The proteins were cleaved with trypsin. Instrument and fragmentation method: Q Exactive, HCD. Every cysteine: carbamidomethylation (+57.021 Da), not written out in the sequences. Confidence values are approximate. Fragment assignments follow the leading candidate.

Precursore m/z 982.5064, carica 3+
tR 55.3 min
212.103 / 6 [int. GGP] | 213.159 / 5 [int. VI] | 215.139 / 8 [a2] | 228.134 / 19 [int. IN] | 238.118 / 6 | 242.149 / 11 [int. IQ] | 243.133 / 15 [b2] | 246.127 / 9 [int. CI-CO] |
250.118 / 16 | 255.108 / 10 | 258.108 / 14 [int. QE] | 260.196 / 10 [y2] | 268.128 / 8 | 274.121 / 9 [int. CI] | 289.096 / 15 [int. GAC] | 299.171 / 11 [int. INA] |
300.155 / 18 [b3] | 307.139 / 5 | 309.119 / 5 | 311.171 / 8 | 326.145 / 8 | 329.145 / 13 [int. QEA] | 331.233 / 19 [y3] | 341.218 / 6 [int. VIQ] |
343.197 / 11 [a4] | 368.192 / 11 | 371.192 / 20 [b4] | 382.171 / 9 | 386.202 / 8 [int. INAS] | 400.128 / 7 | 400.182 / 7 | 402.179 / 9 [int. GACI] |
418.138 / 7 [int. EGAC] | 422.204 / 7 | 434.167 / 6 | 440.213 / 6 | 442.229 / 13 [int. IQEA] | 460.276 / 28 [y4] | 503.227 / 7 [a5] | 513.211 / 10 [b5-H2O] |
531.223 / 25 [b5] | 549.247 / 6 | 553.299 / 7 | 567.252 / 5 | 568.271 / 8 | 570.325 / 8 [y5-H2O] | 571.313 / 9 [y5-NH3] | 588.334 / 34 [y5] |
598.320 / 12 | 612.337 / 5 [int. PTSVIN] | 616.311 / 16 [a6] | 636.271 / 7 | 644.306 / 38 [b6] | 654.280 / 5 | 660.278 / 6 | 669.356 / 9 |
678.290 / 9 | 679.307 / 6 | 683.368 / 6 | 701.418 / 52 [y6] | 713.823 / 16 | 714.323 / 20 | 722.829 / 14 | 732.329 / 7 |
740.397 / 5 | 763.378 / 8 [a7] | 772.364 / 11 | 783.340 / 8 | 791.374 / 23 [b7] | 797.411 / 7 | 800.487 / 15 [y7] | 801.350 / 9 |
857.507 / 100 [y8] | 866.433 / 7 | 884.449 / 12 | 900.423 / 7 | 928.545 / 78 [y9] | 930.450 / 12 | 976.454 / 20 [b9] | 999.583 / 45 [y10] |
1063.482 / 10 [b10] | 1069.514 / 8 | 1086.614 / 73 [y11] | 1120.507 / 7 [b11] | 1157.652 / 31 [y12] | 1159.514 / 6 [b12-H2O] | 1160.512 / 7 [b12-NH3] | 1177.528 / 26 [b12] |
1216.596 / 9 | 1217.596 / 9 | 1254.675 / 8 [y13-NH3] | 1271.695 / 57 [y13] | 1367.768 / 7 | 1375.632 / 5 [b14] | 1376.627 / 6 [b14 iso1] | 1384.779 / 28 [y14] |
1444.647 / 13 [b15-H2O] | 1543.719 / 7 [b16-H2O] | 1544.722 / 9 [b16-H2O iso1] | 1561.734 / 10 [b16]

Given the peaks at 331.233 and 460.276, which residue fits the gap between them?
Measured gap 129.043 versus residue mass 129.043: a match to glutamate (E).

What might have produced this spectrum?
LEGACIFGQSGGPTSVINASAAGVIQEALK
Estimated confidence: confident, 99%

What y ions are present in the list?
y2, y3, y4, y5, y6, y7, y8, y9, y10, y11, y12, y13 and y14.